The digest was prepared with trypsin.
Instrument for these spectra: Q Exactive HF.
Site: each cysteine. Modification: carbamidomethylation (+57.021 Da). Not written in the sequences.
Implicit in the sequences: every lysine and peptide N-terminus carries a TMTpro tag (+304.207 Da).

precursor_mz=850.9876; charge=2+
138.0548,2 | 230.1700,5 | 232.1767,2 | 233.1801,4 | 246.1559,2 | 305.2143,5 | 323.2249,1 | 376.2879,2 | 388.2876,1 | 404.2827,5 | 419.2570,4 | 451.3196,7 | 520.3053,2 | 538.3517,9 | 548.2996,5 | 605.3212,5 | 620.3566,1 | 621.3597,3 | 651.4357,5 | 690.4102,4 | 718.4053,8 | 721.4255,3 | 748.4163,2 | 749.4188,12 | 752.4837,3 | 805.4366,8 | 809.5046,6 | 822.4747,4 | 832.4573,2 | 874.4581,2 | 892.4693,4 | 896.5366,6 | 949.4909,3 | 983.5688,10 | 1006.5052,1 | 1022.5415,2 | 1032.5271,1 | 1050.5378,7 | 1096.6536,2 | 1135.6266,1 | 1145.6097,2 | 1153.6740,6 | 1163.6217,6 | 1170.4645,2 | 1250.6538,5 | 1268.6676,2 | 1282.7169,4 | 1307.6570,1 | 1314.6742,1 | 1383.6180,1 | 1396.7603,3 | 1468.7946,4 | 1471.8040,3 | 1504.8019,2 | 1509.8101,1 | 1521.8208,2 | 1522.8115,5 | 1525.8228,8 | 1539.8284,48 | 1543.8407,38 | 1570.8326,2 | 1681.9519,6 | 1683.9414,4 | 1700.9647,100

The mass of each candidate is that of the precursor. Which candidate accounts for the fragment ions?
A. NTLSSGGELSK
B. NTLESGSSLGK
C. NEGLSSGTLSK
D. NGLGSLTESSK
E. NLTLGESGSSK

Choice C (NEGLSSGTLSK). b and y ions with a match: 9 for A, 5 for B, 20 for C, 6 for D and 6 for E.

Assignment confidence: very strong, 99%
Interpreted peaks: 305.2143 is tag ion, 419.2570 is b1, 451.3196 is y1, 520.3053 is a2, 538.3517 is y2, 548.2996 is b2, 605.3212 is b3, 651.4357 is y3, 690.4102 is a4, 718.4053 is b4, 752.4837 is y4, 805.4366 is b5, 809.5046 is y5, 874.4581 is b6-18, 892.4693 is b6, 896.5366 is y6, 949.4909 is b7, 983.5688 is y7, 1022.5415 is a8, 1032.5271 is b8-18, 1050.5378 is b8, 1096.6536 is y8, 1135.6266 is a9, 1145.6097 is b9-18, 1153.6740 is y9, 1163.6217 is b9, 1250.6538 is b10, 1282.7169 is y10, 1700.9647 is precursor